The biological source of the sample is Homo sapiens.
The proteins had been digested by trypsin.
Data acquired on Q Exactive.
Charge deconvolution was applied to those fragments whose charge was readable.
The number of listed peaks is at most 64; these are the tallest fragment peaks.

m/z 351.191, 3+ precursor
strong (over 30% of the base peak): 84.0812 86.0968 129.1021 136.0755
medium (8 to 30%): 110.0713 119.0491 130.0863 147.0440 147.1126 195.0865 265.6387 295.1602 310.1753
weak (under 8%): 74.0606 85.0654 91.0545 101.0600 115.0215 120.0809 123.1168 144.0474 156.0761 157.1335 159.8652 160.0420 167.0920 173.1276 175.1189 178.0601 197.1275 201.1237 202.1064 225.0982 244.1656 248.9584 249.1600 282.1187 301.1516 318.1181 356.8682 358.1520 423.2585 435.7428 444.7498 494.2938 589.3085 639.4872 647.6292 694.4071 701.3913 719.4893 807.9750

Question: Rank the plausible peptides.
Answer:
1) YGHSLALYK 99%

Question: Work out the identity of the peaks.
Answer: 74.0606 y(1)++, 84.0812 Imm-K-NH3, 86.0968 Imm-L/I, 110.0713 Imm-H, 129.1021 y(1)-H2O+, 130.0863 y(1)-NH3+, 136.0755 Imm-Y, 147.1126 y(1)+, 167.0920 internal-GH-CO, 173.1276 internal-SL-CO, 195.0865 internal-GH, 201.1237 internal-SL, 225.0982 internal-HS, 282.1187 internal-GHS, 310.1753 y(2)+, 358.1520 b(3)+, 423.2585 y(3)+, 435.7428 y(8)-H2O++, 444.7498 y(8)++, 494.2938 y(4)+, 694.4071 y(6)+

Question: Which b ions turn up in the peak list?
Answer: b3.

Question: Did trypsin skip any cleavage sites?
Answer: No.

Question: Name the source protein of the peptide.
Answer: Attractin (ATRN, O75882), residues 393 to 401.